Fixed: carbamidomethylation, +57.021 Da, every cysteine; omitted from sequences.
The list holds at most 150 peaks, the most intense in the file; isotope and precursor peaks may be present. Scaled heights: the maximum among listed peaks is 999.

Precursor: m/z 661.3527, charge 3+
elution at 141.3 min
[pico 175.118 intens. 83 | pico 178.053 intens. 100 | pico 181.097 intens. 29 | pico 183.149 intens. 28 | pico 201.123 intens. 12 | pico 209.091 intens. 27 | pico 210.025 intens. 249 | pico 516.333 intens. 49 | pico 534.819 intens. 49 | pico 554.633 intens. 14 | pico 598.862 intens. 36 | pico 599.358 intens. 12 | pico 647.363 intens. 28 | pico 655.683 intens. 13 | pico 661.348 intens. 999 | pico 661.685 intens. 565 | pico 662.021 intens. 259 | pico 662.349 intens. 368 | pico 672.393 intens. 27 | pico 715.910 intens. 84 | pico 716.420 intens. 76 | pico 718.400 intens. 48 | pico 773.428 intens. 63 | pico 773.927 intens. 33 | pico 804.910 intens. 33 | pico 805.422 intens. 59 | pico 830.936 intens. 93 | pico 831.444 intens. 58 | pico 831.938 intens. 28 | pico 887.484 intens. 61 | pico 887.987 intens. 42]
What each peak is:
- 661.35: p^3
- 661.69: p^3+i
- 662.02: p^3+2i
- 830.94: y14^2
- 715.91: y12^2
- 175.12: y1
- 773.43: y13^2
- 887.48: y15^2
- 831.44: y14^2+i
- 534.82: y9^2
- 887.99: y15^2+i
- 598.86: y10^2
- 773.93: y13^2+i
- 181.10: a2
- 672.39: y11^2
- 209.09: b2
- 655.68: p-17^3
- 201.12: VT internal
Match: (pyro)-QPLDDSFKVNRNPVTLR [0.99]
Explained intensity: 70%; Backbone bonds with an ion: 8 of 16; From protein: Transcriptional regulator, GntR family (PP_3649, Q88GR9); Organism: Pseudomonas putida; Stretches of unproven order: Q1-P2, V9-L16

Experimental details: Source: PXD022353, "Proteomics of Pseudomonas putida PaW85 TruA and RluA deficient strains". The biological material was derived from Pseudomonas putida KT2440. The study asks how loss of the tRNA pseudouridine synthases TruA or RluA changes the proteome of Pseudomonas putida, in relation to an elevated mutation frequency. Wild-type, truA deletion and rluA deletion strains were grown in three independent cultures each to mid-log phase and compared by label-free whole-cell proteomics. Conditions of this sample: strain: PaW85 (KT2440 isogenic); material: whole cells; genotype: wild type; medium: M9 glucose + casamino acids; time: mid-log phase. Proteolytic enzyme: trypsin. Recorded on LTQ Orbitrap XL.